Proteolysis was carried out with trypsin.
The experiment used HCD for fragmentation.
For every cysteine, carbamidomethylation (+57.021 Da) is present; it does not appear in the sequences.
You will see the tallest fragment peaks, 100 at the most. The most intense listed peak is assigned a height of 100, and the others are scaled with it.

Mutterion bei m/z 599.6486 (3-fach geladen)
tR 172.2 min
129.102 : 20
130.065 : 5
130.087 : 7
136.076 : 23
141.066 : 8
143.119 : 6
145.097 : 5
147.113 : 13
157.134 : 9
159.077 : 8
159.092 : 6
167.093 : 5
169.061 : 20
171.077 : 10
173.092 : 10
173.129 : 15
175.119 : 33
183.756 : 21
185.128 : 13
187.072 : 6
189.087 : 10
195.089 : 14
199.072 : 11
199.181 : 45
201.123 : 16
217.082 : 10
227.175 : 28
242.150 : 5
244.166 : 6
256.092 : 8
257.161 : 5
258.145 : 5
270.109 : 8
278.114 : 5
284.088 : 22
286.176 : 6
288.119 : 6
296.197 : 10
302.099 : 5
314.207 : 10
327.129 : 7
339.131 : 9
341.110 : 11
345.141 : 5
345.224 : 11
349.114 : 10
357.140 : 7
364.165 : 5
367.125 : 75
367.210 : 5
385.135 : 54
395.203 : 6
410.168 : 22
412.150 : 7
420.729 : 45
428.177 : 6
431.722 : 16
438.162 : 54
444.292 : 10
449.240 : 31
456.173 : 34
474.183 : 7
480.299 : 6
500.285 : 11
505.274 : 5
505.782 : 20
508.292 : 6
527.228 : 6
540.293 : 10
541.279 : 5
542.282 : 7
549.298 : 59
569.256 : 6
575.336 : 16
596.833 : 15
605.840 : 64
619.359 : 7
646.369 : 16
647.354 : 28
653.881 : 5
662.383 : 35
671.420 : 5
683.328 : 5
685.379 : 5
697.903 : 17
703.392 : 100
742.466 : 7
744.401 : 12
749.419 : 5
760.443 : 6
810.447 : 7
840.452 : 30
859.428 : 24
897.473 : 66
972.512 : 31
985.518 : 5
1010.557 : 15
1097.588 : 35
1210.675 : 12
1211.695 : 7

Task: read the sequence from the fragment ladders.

The precursor, m/z 599.6486 with charge state 3+, has neutral mass 1795.924 Da.

The y-ion series, read from the C-terminus, with a start of 19.018 (water plus a proton):
y1 175.119: +156.101 = R
y3 345.224: +170.105 = a gap (could be A + V, or G + L/I, in either order)
y4 444.292: +99.068 = V
y5 575.336: +131.044 = M
y6 646.369: +71.033 = A
y7 703.392: +57.023 = G
y8 840.452: +137.060 = H
y9 897.473: +57.021 = G
y10 1010.557: +113.084 = L/I
y11 1097.588: +87.031 = S
y12 1210.675: +113.087 = L/I
Mass difference, last y ion to MH+: 586.26 = unidentified residues

The b ladder begins at 1.007 (a proton) and is read from the N-terminus:
b(n) 187.072: +186.065 = a gap (could be W, or A + D, or E + G, in either order)
b(n) 302.099: +115.027 = D
b(n) 474.183: +172.084 = a gap (could be A + T, in either order)

b 474.183 plus y 1210.675 differs from the neutral mass plus two protons by 113.08 = L/I

Combined: [186.065]D[172.084]LLSLGHGAMV[170.105]R. These steps give only the mass of each gap. I and L are not distinguished.

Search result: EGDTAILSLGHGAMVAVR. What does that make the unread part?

The gap of 186.065 is EG, calculated 186.064.
The gap of 172.084 is TA, calculated 172.085.
The gap of 170.105 is AV, calculated 170.106.
Its calculated mass is 1795.925 Da, and the precursor gives 1795.924.

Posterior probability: 0.99
Fragment ions: int. TA-CO (145.097), int. AI-CO (157.134), a2+ (159.077), int. GH-CO (167.093), b2-H2O+ (169.061), int. TA (173.092), int. LS-CO (173.129), y1+ (175.119), int. AI (185.128), b2+ (187.072), int. DT-CO (189.087), int. GH (195.089), int. DT-H2O (199.072), int. IL-CO (199.181), int. LS (201.123), int. DT (217.082), int. IL (227.175), y2-NH3+ (257.161), int. SLG (258.145), int. DTA-H2O (270.109), b3-H2O+ (284.088), int. TAI (286.176), int. DTA (288.119), int. ILS-H2O (296.197), b3+ (302.099), int. ILS (314.207), int. GDTA (345.141), y3+ (345.224), b4-H2O+ (385.135), int. SLGH (395.203), y8++ (420.729), y4+ (444.292), y9++ (449.240), b5-H2O+ (456.173), b5+ (474.183), y10++ (505.782), y11-H2O++ (540.293), y11++ (549.298), b6-H2O+ (569.256), y5+ (575.336), y12-H2O++ (596.833), y12++ (605.840), y6+ (646.369), y13++ (662.383), y14++ (697.903), y7+ (703.392), y8+ (840.452), y9+ (897.473), y10+ (1010.557), y11+ (1097.588), y12+ (1210.675)